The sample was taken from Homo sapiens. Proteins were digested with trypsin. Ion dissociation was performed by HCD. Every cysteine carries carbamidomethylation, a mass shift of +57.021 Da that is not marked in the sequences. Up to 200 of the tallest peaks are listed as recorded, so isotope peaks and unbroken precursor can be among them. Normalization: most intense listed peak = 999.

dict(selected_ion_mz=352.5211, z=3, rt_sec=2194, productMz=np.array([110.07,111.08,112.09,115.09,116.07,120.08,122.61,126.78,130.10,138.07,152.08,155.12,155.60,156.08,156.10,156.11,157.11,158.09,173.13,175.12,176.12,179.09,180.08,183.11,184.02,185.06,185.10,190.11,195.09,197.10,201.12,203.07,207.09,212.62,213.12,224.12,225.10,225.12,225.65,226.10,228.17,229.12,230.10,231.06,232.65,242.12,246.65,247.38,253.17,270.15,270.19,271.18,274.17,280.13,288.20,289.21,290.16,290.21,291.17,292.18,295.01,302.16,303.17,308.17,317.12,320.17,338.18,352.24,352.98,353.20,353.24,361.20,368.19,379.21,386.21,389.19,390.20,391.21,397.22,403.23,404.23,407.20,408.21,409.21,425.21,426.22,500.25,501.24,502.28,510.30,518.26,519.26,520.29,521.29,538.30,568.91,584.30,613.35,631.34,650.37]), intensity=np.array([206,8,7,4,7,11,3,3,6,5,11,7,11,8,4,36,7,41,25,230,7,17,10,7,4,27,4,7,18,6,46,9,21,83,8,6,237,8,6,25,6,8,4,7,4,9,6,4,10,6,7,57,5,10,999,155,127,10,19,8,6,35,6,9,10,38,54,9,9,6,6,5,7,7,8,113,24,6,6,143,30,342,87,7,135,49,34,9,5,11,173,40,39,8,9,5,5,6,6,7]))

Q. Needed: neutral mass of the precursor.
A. With 1.00728 as the proton mass, (m/z − 1.00728) × 3 = 1054.541 Da.

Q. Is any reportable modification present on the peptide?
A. Modifications to report: none.

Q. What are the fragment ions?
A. y1+ +R at 175.12 | y2+ +I at 288.20 | y3+ +D at 403.23 | y4+ +D at 518.26 | y5+ +L at 631.34 | b2+ +HS at 225.10 | b3+ +L at 338.18 | b4+ +S at 425.21 | b5+ +L at 538.30 | y1-H2O+ at 157.11 | y1-NH3+ at 158.09 | y2-H2O+ at 270.19 | y2-NH3+ at 271.18 | y3-NH3+ at 386.21 | y4-H2O+ at 500.25 | b2-H2O+ at 207.09 | b3-H2O+ at 320.17 | b4-H2O+ at 407.20 | b5-H2O+ at 520.29 | a2+ at 197.10 | a4+ at 397.22 | a5+ at 510.30 | internal SL-CO at 173.13 | internal SL-H2O at 183.11 | internal SL at 201.12 | internal DD-CO at 203.07 | internal LD at 229.12 | internal DD at 231.06 | imm(H) at 110.07 | imm(R-NH3) at 112.09 | imm(H) M+1 at 111.08 | y1+ M+1 at 176.12 | b2+ M+1 at 226.10 | y2+ M+1 at 289.21 | y2+ M+2 at 290.21 | y3+ M+1 at 404.23 | b4-H2O+ M+1 at 408.21 | b4-H2O+ M+2 at 409.21 | b4+ M+1 at 426.22 | y4+ M+1 at 519.26 | b5-H2O+ M+1 at 521.29

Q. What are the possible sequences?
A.
* HSLSLDDIR 99%

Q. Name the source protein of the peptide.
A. FERM domain-containing protein 6 (FRMD6, Q96NE9), residues 541 to 549.

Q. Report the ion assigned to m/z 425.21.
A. That's b4+ at m/z 425.21, in other words the first 4 residues (HSLS), charge 1+.

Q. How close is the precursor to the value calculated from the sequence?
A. The error is +0.7 ppm relative to the theoretical m/z of 352.5209.